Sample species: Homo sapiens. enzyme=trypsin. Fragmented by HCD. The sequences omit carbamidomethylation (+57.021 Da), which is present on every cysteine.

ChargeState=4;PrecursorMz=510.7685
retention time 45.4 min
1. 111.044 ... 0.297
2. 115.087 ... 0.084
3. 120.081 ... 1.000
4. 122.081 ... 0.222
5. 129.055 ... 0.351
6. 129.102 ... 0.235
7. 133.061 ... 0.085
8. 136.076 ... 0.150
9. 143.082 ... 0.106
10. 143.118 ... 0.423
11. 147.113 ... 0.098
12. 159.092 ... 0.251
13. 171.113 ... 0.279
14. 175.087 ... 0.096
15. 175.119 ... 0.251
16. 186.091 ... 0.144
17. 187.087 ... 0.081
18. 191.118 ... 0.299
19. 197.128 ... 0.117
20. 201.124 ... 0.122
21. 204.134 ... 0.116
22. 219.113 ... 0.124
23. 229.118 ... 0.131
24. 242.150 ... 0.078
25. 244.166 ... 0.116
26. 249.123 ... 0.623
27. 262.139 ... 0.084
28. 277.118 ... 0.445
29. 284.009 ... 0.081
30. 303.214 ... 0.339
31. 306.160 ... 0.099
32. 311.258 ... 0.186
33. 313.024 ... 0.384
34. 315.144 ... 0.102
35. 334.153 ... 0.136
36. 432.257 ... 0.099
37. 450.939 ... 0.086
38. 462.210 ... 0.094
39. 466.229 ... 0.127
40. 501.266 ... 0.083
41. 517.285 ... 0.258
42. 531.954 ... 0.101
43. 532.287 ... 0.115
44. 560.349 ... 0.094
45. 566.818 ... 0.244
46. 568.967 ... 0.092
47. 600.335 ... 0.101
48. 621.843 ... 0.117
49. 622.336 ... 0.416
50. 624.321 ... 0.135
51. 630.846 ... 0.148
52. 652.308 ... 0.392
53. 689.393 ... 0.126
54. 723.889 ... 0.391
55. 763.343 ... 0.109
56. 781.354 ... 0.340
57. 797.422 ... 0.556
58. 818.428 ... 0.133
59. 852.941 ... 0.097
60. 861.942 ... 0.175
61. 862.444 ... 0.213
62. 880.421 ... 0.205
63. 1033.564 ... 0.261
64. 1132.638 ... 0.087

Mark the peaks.
120.08 -> immonium F; 249.12 -> int. FE-28; 797.42 -> y12^2+; 277.12 -> int. FE; 143.12 -> a2; 622.34 -> y10-17^2+; 723.89 -> y11^2+; 303.21 -> y2; 191.12 -> int. AF-28; 171.11 -> b2; 1033.56 -> y8; 517.29 -> y8^2+; 159.09 -> immonium W; 175.12 -> y1; 566.82 -> y9^2+; 862.44 -> y13^2+ isotope; 861.94 -> y13^2+; 630.85 -> y10^2+; 334.15 -> int. FW; 689.39 -> y5; 219.11 -> int. AF; 621.84 -> y10-18^2+; 532.29 -> y12^3+ isotope; 315.14 -> int. WQ; 531.95 -> y12^3+; 306.16 -> int. FW-28; 432.26 -> y3; 852.94 -> y13-18^2+; 462.21 -> int. FWQ; 560.35 -> y4; 1132.64 -> y9

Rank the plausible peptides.
VAFEFWQVSKEEKEKR, probability 99%

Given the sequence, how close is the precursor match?
The theoretical value, m/z 510.7692, yields a relative error of -1.3 ppm.

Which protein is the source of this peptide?
Low density lipoprotein receptor adapter protein 1 (LDLRAP1, Q5SW96), residues 167 to 182.

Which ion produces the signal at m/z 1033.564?
m/z 1033.564 is due to y8, that is, the last 8 residues (SKEEKEKR), charge 1+.